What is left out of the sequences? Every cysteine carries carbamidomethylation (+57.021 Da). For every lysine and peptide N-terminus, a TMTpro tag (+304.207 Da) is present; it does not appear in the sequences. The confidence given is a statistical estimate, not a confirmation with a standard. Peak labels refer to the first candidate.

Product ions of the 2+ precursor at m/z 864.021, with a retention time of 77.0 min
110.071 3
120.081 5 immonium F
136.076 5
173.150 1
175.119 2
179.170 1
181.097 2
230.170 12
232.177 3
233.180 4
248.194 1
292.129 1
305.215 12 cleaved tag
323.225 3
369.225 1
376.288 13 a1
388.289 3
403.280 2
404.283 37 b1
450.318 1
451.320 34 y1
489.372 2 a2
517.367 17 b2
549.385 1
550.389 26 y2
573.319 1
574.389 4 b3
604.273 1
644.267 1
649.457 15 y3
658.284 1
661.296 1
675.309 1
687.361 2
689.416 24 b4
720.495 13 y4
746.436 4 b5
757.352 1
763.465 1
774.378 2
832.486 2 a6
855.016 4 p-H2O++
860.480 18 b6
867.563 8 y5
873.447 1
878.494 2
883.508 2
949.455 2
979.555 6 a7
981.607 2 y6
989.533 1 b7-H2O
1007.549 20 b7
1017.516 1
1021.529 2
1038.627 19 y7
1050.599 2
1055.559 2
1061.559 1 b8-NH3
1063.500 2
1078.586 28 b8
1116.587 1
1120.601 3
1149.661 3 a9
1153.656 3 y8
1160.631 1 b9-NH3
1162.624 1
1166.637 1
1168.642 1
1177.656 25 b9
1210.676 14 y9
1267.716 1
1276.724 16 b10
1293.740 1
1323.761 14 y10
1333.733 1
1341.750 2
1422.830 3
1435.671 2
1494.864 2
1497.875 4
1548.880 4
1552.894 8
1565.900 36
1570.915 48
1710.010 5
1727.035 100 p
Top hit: VIGDGNFAVVK
Estimated probability: 99%
Monoisotopic mass: 1726.0275 Da | Cleavages seen: 10 of 10 | Precursor neutral mass: 1726.027 Da | Residues whose order the peaks leave open: none

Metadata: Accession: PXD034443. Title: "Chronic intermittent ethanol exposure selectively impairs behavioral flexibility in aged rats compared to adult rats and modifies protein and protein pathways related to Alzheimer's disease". Sampled organism(s): Rattus norvegicus. Conditions of this sample: material: hippocampus; time: young adult (8 weeks old at start); tmt mix: ethanol gavage and water gavage rats; fraction: 11. Digestion protease: trypsin. Which instrument? Q Exactive HF.